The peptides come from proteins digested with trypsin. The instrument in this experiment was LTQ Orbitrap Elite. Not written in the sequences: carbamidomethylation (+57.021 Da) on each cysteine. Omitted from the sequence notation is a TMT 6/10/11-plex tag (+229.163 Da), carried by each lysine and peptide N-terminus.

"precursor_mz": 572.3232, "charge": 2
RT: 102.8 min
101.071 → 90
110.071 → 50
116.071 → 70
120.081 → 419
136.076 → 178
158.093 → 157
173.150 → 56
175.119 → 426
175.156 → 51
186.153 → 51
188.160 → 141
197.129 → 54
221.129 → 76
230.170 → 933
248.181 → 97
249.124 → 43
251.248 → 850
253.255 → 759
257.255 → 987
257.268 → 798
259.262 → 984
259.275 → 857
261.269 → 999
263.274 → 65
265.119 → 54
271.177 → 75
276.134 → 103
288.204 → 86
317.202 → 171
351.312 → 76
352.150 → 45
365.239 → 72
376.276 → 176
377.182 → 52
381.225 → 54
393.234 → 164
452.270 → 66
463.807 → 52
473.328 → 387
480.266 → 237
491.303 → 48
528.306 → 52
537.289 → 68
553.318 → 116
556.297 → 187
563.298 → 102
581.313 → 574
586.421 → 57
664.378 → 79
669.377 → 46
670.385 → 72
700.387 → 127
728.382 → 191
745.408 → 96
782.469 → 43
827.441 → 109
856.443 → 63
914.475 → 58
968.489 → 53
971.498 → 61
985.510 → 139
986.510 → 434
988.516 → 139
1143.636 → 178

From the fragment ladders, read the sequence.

Given a precursor m/z of 572.3232 and a charge of 2+, the neutral mass equals 1142.632 Da.

y ladder from the C-terminus, baseline water + proton = 19.018:
y1 175.119: +156.101 = R
y2 288.204: +113.085 = L/I
y(n) 664.378: +376.174 = a stretch that the mass alone does not identify
y(n) 827.441: +163.063 = Y
MH+ - last y ion: 316.20 = S with the terminal +229.16

The b series is read from the N-terminus and starts from a proton (1.007):
b1 317.202: +316.195 = S with the terminal +229.16
b2 480.266: +163.064 = Y
b3 581.313: +101.047 = T
b4 728.382: +147.069 = F
b5 856.443: +128.061 = Q
The gap from the last b ion to the whole peptide (MH+, less water) is 269.19, which corresponds to a mass that would fit L/I + R

The peptide comes out as SYTFQLR, calculated mass 1142.629 Da. Caveat: nothing in these steps tells L from I.

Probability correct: 0.99
Annotated peaks: 101.07 Imm-Q; 120.08 Imm-F; 136.08 Imm-Y; 158.09 y1-17; 175.12 y1; 230.17 tag ion; 271.18 y2-17; 288.20 y2; 317.20 b1; 377.18 int(TFQ); 452.27 a2; 480.27 b2; 553.32 a3; 563.30 b3-18; 581.31 b3; 664.38 y5; 700.39 a4; 728.38 b4; 827.44 y6; 856.44 b5; 1143.64 prec